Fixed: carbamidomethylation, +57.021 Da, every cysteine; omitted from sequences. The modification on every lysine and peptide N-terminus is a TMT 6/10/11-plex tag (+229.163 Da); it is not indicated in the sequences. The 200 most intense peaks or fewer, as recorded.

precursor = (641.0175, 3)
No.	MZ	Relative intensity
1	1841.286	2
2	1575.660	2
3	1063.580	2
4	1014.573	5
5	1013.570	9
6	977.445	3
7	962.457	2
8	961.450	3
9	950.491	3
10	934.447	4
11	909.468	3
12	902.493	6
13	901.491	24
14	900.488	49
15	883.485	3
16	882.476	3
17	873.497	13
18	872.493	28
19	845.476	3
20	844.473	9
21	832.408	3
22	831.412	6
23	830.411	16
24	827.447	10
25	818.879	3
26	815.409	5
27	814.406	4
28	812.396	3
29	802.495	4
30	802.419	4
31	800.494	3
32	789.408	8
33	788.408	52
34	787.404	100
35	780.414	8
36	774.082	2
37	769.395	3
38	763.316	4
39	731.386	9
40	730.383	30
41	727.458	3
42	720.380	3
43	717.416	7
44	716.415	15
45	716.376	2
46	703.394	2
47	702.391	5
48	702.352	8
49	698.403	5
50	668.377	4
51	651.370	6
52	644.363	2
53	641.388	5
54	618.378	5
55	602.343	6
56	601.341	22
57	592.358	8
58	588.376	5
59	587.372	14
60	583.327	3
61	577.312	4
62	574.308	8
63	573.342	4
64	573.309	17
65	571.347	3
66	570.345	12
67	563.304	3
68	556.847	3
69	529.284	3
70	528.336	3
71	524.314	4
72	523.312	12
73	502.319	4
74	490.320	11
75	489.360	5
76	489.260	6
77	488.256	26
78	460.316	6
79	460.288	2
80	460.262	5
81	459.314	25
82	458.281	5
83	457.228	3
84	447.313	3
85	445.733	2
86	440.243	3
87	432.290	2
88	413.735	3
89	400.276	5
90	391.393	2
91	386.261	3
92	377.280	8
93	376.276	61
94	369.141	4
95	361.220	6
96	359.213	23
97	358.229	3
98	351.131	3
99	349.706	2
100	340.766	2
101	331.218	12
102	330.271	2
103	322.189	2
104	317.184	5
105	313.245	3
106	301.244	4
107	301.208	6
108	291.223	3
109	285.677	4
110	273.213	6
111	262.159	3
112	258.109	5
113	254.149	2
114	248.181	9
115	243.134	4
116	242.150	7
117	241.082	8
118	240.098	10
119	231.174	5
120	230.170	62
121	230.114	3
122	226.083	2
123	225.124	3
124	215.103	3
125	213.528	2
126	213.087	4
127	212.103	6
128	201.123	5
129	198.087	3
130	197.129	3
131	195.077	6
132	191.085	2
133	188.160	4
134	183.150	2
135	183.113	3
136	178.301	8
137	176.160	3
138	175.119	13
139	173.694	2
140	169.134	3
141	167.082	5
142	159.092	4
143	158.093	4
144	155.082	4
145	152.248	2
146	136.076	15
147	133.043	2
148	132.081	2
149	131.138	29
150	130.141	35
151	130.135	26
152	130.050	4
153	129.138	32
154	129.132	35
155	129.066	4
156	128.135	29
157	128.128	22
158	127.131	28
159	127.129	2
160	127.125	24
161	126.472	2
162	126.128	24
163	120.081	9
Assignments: 376.276 y1 +K | 523.312 y2 +M(ox) | 262.159 y2++ | 651.370 y3 +Q | 780.414 y4 +E | 359.213 b1 +E | 488.256 b2 +E | 601.341 b3 +L | 730.383 b4 +E | 787.404 b5 +G | 900.488 b6 +L | 1013.570 b7 +I | 459.314 y2-CH4SO | 587.372 y3-CH4SO | 716.415 y4-CH4SO | 844.473 y5-CH4SO | 445.733 y5-H2O++ | 583.327 b3-H2O | 769.395 b5-H2O | 882.476 b6-H2O | 331.218 a1 | 460.262 a2 | 573.342 a3 | 702.391 a4 | 872.493 a6 | 225.124 internal EL-H2O | 230.114 internal QE-CO | 240.098 internal QE-H2O | 242.150 internal IQ | 243.134 internal EL | 258.109 internal QE | 230.170 intact tag | 126.128 reporter ion | 127.125 reporter ion | 127.129 reporter ion | 127.131 reporter ion | 128.128 reporter ion | 128.135 reporter ion | 129.132 reporter ion | 129.138 reporter ion | 130.135 reporter ion | 130.141 reporter ion | 131.138 reporter ion | 231.174 intact tag M+1 | 377.280 y1 M+1 | 460.316 y2-CH4SO M+1 | 489.260 b2 M+1 | 524.314 y2 M+1 | 588.376 y3-CH4SO M+1 | 602.343 b3 M+1 | 703.394 a4 M+1 | 717.416 y4-CH4SO M+1 | 731.386 b4 M+1 | 788.408 b5 M+1 | 789.408 b5 M+2 | 845.476 y5-CH4SO M+1 | 873.497 a6 M+1 | 883.485 b6-H2O M+1 | 901.491 b6 M+1 | 902.493 b6 M+2 | 1014.573 b7 M+1
Candidate peptides: {"EELEGLIQEQM(ox)K": "secure, 99%"}
Formula: C77[13C]8H143N17[15N]2O28S | Share of listed intensity explained: 70% | Cleavages seen: 11 of 11 | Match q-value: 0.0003 | Protein match: Beta-adducin (Add2, Q9QYB8) | Location: 65-76 | Protein's organism: Mus musculus | Measured neutral mass: 1920.031 Da | Residues whose order the peaks leave open: none

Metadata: Organism: Mus musculus. Sample details: material: spinal cord, Triton X-100 insoluble fraction; extract: 0.5% Triton X-100 insoluble fraction. The protein sample was treated with trypsin for digestion. The mass spectrometer was Orbitrap Fusion Lumos.